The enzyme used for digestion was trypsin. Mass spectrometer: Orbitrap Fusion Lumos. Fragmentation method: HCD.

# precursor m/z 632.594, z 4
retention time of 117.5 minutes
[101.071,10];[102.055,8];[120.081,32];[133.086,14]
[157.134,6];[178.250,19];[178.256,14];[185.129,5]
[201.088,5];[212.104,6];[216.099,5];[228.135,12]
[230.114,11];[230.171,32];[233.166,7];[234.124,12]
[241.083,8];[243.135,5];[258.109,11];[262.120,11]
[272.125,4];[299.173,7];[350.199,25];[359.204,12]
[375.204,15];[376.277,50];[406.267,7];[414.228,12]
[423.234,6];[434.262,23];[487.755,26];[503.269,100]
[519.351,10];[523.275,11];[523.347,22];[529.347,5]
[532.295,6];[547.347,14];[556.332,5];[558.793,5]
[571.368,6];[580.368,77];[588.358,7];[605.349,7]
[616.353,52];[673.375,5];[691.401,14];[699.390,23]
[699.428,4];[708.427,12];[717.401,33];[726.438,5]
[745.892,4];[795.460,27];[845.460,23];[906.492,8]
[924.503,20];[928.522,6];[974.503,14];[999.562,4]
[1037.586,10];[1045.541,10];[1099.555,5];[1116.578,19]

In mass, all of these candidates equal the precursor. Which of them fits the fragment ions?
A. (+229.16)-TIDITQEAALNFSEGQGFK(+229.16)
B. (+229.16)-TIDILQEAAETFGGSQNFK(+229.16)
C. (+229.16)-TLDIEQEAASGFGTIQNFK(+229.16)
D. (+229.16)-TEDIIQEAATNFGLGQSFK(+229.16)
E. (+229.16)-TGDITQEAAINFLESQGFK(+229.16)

E, namely (+229.16)-TGDITQEAAINFLESQGFK(+229.16). Number of matched b and y ions: 4 for A, 2 for B, 2 for C, 3 for D and 14 for E.

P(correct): 0.99
Fragment ions: immonium Q 101.071, immonium E 102.055, immonium F 120.081, int. AI-CO 157.134, int. AI 185.129, int. EA 201.088, int. TQ-H2O 212.104, int. SQ 216.099, int. IN 228.135, int. TQ 230.114, intact tag 230.171, int. NF-CO 234.124, int. LE 243.135, int. QE 258.109, int. NF 262.120, int. EAA 272.125, int. AIN 299.173, int. INF 375.204, y1 376.277, b3 503.269, y2 523.347, y3 580.368, a4 588.358, b4 616.353, y4-NH3 691.401, b5-H2O 699.390, y4 708.427, b5 717.401, y5 795.460, b6 845.460, y6-H2O 906.492, y6 924.503, b7 974.503, y7 1037.586, b8 1045.541, b9-NH3 1099.555, b9 1116.578